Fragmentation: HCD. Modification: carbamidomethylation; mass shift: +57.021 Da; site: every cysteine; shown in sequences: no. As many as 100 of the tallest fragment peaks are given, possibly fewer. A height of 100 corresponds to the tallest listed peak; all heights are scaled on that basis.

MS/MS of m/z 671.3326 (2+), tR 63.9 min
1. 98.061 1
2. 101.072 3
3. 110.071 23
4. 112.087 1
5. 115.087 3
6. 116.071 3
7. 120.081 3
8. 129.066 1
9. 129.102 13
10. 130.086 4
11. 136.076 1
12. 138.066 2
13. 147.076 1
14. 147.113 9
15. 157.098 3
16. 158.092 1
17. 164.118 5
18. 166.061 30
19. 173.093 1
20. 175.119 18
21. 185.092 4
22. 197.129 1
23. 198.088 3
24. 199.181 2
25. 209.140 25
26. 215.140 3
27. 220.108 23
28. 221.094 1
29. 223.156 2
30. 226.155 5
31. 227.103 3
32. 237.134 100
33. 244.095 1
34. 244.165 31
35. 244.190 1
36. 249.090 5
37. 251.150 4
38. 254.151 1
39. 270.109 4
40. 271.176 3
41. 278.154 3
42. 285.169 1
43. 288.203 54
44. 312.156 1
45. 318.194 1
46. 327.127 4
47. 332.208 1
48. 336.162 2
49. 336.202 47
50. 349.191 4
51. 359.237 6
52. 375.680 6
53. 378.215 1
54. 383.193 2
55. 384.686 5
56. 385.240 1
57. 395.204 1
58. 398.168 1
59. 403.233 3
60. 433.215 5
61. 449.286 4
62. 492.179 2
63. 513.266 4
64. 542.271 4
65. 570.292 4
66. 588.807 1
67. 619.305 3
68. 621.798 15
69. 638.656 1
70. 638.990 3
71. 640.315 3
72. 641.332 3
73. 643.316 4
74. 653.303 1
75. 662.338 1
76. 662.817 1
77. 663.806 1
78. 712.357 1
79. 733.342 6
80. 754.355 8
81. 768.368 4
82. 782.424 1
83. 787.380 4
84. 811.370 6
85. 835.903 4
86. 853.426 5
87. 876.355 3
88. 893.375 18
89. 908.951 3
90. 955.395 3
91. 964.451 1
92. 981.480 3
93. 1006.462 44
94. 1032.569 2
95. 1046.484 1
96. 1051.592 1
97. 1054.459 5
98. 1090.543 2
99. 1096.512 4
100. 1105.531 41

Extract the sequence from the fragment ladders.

With a charge of 2+, the precursor at m/z 671.3326 amounts to 1340.651 Da as a neutral molecule.

y ladder, starting at 19.018 for water plus a proton, read from the C-terminus:
y1 175.119: +156.101 = R
y2 288.203: +113.084 = L/I
y3 403.233: +115.030 = D
y5 619.305: +216.072 = perhaps D + T, or E + S (order unknown)
y6 733.342: +114.037 = N
y7 893.375: +160.033 = C(+57.02)
y8 1006.462: +113.087 = L/I
y9 1105.531: +99.069 = V
Going from the last y ion to the whole peptide (MH+): 236.13 = perhaps H + V (order unknown)

b series read N-terminus first; origin at a proton (1.007):
b2 237.134: +236.127 = perhaps H + V (order unknown)
b3 336.202: +99.068 = V
b4 449.286: +113.084 = L/I
b? 1054.459: +605.173 = unidentified residues
Gap between the last b ion and the whole peptide (MH+, less water): 269.19 = perhaps L/I + R (order unknown)

Partial sequence: <236.127>VLCN<216.072>DLR. Mass does not tell L from I, so L stands for either.

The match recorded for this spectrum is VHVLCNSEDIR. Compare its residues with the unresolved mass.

236.127: VH, 236.127 by calculation
216.072: SE, 216.075 by calculation
Peptide mass: 1340.651 Da (calculated).

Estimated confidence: firm, 99%
Assigned peaks: 110.071 is imm(H), 112.087 is imm(R-NH3), 158.092 is y1-NH3, 175.119 is y1, 209.140 is a2, 237.134 is b2, 271.176 is y2-NH3, 288.203 is y2, 318.194 is b3-H2O, 336.202 is b3, 403.233 is y3, 449.286 is b4, 619.305 is y5, 621.798 is y10^2+, 662.817 is precursor-NH3^2+, 733.342 is y6, 876.355 is y7-NH3, 893.375 is y7, 1006.462 is y8, 1054.459 is b9, 1105.531 is y9